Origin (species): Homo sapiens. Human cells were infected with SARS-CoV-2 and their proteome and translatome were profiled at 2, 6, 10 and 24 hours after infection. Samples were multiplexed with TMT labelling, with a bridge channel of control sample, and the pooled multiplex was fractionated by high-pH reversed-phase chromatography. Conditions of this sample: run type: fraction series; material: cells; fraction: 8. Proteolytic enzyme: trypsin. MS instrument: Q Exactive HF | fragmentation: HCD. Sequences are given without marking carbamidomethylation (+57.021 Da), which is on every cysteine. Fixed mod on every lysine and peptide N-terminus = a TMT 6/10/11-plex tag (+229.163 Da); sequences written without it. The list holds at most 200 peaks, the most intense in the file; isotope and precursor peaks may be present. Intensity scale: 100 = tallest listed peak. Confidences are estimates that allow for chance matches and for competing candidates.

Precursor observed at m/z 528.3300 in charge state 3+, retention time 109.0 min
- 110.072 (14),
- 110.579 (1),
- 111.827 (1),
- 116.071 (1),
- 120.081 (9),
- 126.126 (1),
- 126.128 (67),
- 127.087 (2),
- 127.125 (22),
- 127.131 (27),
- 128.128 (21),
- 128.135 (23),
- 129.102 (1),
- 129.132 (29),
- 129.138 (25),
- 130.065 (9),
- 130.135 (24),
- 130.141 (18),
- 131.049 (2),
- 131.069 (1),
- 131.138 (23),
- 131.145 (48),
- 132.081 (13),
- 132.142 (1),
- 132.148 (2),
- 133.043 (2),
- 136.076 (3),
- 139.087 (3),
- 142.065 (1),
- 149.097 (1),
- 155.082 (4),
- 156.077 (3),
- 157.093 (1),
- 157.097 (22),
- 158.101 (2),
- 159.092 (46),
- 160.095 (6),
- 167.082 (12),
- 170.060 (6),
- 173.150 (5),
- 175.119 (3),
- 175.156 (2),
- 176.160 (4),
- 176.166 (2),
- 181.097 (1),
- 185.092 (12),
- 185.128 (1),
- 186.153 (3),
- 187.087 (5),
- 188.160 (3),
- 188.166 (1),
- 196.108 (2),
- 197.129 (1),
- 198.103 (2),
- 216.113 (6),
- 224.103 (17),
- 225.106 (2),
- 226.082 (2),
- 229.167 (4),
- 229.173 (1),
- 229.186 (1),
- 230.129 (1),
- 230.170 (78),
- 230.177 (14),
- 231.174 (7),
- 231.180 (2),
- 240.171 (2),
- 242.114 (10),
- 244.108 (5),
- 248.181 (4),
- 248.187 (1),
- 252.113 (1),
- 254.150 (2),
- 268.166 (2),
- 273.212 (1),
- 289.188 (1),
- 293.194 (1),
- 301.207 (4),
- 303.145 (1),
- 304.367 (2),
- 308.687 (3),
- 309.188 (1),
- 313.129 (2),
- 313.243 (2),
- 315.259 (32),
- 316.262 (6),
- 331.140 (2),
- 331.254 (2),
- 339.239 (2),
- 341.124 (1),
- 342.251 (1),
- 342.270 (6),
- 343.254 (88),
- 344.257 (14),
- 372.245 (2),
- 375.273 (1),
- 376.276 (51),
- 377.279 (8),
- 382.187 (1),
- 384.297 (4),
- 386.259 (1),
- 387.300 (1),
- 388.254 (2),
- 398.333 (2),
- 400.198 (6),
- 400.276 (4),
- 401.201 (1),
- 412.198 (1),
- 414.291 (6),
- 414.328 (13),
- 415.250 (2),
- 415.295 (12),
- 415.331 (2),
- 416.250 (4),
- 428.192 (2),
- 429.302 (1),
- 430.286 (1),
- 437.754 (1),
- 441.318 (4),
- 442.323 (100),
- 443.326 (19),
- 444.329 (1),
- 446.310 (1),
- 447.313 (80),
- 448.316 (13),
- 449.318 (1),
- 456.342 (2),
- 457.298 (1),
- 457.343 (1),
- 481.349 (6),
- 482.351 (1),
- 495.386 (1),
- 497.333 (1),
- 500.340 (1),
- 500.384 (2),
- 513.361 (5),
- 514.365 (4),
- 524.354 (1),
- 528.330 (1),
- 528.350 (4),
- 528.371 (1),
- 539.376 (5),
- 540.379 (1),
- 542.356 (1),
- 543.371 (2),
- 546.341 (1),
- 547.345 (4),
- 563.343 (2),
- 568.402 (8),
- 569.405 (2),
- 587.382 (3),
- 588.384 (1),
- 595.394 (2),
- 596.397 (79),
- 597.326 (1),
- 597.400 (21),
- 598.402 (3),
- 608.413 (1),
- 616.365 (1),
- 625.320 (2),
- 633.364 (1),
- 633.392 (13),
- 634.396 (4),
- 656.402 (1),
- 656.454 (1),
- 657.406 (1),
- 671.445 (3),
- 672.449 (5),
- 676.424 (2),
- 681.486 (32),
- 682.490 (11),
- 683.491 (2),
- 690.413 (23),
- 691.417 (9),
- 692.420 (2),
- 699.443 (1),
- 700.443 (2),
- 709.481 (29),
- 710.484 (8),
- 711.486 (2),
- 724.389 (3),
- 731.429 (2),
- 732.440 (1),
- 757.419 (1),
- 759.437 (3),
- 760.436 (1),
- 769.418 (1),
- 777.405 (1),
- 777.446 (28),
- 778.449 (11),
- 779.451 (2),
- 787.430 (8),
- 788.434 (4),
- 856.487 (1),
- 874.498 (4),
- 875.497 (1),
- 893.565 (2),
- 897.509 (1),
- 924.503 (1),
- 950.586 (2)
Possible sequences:
* IVPGLPSGWAK [0.99]
Modified residues: only the fixed ones
Molecular formula: C70[13C]8H125N15[15N]2O17
Precursor mass error: +2.1 ppm
Bond coverage: 10 of 10
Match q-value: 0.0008
Protein match: Ubiquitin carboxyl-terminal hydrolase 8 (USP8, P40818)
Precursor neutral mass: 1581.968 Da
Peak identities:
126.126 → tag reporter
126.128 → tag reporter
127.087 → internal-PG-CO
127.125 → tag reporter
127.131 → tag reporter
128.128 → tag reporter
128.135 → tag reporter
129.132 → tag reporter
129.138 → tag reporter
130.135 → tag reporter
130.141 → tag reporter
131.138 → tag reporter
131.145 → tag reporter
132.142 → tag reporter M+1
132.148 → tag reporter M+1
155.082 → internal-PG
157.097 → internal-PS-CO
158.101 → internal-PS-CO M+1
159.092 → Imm-W
160.095 → Imm-W M+1
167.082 → internal-PS-H2O
185.092 → internal-PS
197.129 → internal-VP
216.113 → internal-GW-CO
224.103 → internal-PSG-H2O
225.106 → internal-PSG-H2O M+1
230.170 → tag ion
231.174 → tag ion M+1
242.114 → internal-PSG
244.108 → internal-GW
254.150 → internal-VPG
268.166 → internal-PGL
308.687 → y(3)-NH3++
309.188 → y(3)-NH3++ M+1
313.129 → internal-SGW-H2O
315.259 → a(1)
316.262 → a(1) M+1
331.140 → internal-SGW
343.254 → b(1)
344.257 → b(1) M+1
376.276 → y(1)
377.279 → y(1) M+1
414.328 → a(2)
415.331 → a(2) M+1
428.192 → internal-PSGW
429.302 → y(2)-H2O
430.286 → y(2)-NH3
437.754 → y(6)++
442.323 → b(2)
443.326 → b(2) M+1
444.329 → b(2) M+2
447.313 → y(2)
448.316 → y(2) M+1
449.318 → y(2) M+2
528.330 → prec+++
539.376 → b(3)
540.379 → b(3) M+1
568.402 → a(4)
569.405 → a(4) M+1
596.397 → b(4)
597.400 → b(4) M+1
598.402 → b(4) M+2
616.365 → y(3)-NH3
633.392 → y(3)
634.396 → y(3) M+1
681.486 → a(5)
682.490 → a(5) M+1
683.491 → a(5) M+2
690.413 → y(4)
691.417 → y(4) M+1
692.420 → y(4) M+2
709.481 → b(5)
710.484 → b(5) M+1
711.486 → b(5) M+2
759.437 → y(5)-H2O
760.436 → y(5)-H2O M+1
777.446 → y(5)
778.449 → y(5) M+1
779.451 → y(5) M+2
856.487 → y(6)-H2O
874.498 → y(6)
875.497 → y(6) M+1
893.565 → b(7)
950.586 → b(8)